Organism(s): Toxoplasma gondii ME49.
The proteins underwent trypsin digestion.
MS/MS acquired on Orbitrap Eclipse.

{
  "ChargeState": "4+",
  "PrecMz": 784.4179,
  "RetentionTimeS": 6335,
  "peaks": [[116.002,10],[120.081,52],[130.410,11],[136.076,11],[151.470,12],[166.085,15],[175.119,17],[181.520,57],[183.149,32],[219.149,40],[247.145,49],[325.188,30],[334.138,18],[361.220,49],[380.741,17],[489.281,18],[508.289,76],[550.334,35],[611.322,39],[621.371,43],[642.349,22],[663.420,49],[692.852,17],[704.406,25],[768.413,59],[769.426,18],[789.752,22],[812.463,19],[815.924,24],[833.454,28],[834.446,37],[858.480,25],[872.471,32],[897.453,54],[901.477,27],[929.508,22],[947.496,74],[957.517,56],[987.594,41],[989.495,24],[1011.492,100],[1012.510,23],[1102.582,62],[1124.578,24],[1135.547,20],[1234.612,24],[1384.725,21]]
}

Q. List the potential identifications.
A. VFLENKEEIGKVDEILGPINEM(+15.99)LFSVR (firm)

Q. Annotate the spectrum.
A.
y1 175.119
y3 361.220
y4 508.289
y5 621.371
y6 768.413
y7 897.453
y8 1011.492
y9 1124.578
y10++ 611.322
b2 247.145
b8 989.495
b9 1102.582
b14++ 815.924
b15++ 872.471
b17++ 957.517
b21+++ 789.752
y6-CH4SO 704.406
y7-CH4SO 833.454
y8-CH4SO 947.496
a2 219.149
int. PIN 325.188
Imm-F 120.081

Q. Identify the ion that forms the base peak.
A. The m/z 1011.492 peak is y8, meaning the last 8 residues (NEMLFSVR), charge 1+.

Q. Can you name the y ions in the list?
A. y1, y3, y4, y5, y6, y7, y8, y9 and y10.

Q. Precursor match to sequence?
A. Calculation gives m/z 784.4165, hence an error of +1.8 ppm.

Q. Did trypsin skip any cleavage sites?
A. It contains 2, located after K6 and K11.